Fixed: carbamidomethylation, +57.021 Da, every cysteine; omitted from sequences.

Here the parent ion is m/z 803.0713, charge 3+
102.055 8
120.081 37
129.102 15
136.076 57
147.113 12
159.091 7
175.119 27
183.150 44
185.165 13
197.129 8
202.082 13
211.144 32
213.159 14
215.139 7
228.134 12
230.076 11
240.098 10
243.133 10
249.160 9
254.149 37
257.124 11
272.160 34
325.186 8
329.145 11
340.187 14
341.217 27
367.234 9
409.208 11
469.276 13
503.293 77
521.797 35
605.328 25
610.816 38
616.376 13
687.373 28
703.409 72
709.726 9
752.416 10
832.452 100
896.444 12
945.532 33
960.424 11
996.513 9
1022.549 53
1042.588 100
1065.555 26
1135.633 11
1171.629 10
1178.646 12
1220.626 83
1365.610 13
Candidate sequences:
* SNDDSEIKAYLEPIESLGLSAR (prob. 90%)
Modified residues: none | Chemical formula: C103H167N27O39 | Calculated monoisotopic mass: 2406.1914 Da | Precursor error: +0.3 ppm
Ions assigned:
mz,ion
102.06,E immonium
136.08,Y immonium
175.12,y1
183.15,internal PI-CO
202.08,b2
211.14,internal PI
215.14,internal EI-CO
230.08,internal ND
243.13,internal EI
254.15,internal LSA-H2O
272.16,internal LSA
340.19,internal LEP
503.29,y5
521.80,y10++
616.38,y6
703.41,y7
832.45,y8
945.53,y9
960.42,b9
1042.59,y10
1171.63,y11
1365.61,b12

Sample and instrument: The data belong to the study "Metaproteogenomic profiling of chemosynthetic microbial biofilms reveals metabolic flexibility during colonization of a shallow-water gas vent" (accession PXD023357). Metaproteogenomic study of filamentous chemosynthetic microbial biofilms at a shallow-water CO2/H2S gas vent, comparing a young biofilm (grown 4 days on glass slides) with an established filament community on rocks. One sample of each stage was analysed by label-free metaproteomics, with metagenomes used for protein identification. Sample details: organism: microbial mat metagenome (Epsilon- and Gammaproteobacteria); material: filamentous microbial biofilm; setting: shallow-water marine gas vent, about 3 m depth; extract: total protein, Laemmli buffer and urea, in-gel trypsin digest; method: label-free nanoLC-MS/MS, C18, Q Exactive HF, data-dependent acquisition. Digest: trypsin.